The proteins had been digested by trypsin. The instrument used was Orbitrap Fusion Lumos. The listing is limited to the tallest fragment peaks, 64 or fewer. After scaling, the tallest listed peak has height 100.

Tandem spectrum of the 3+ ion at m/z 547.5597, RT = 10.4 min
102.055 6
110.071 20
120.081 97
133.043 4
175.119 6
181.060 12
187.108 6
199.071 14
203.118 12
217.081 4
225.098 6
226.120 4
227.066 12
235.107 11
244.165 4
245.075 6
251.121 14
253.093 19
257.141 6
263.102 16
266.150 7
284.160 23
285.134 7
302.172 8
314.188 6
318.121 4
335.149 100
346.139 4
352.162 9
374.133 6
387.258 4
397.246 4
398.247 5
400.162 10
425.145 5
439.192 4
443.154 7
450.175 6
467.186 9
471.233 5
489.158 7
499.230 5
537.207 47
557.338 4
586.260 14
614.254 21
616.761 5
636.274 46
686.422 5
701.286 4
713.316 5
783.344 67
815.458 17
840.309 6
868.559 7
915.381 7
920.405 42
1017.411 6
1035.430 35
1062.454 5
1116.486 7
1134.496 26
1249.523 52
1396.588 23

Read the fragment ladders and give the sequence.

The 3+ precursor at m/z 547.5597 corresponds to a neutral mass of 1639.657 Da.

y fragments, read from the C-terminus, starting with one water and one proton (19.018):
y1 175.119: +156.101 = R
y2 335.149: +160.030 = C(+57.02)
y3 450.175: +115.026 = D
y4 537.207: +87.032 = S
y5 636.274: +99.067 = V
y6 783.344: +147.070 = F
y7 920.405: +137.061 = H
y8 1035.430: +115.025 = D
y9 1134.496: +99.066 = V
y10 1249.523: +115.027 = D
y11 1396.588: +147.065 = F
Intact peptide (MH+) less the final y ion: 244.08 = a mass that would fit D + E, or M(+15.99) + P

So far the sequence reads <244.08>FDVDHFVSDC(+57.02)R, with masses in place of the unread parts.

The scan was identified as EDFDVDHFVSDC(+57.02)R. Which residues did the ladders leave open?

The gap of 244.08 is ED, calculated 244.070.
The whole peptide comes to 1639.657 Da, against 1639.657 measured.

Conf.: confident
Fragment ions: 335.149: y2, 120.081: Imm-F, 783.344: y6, 1249.523: y10, 537.207: y4, 636.274: y5, 920.405: y7, 1035.430: y8, 1134.496: y9, 1396.588: y11, 110.071: Imm-H, 253.093: internal-DH, 263.102: internal-DF, 227.066: b2-H2O, 235.107: internal-DF-CO, 400.162: internal-DHF, 352.162: internal-VDH, 467.186: internal-DVDH, 489.158: b4-H2O, 285.134: internal-HF, 1116.486: y9-H2O, 840.309: b7-H2O, 374.133: b3-H2O, 187.108: internal-VS, 245.075: b2, 175.119: y1, 450.175: y3, 102.055: a1, 257.141: internal-HF-CO, 1017.411: y8-H2O, 225.098: internal-DH-CO, 499.230: internal-VDHF, 471.233: internal-HFVS, 318.121: y2-NH3, 217.081: a2, 133.043: Imm-C(cam)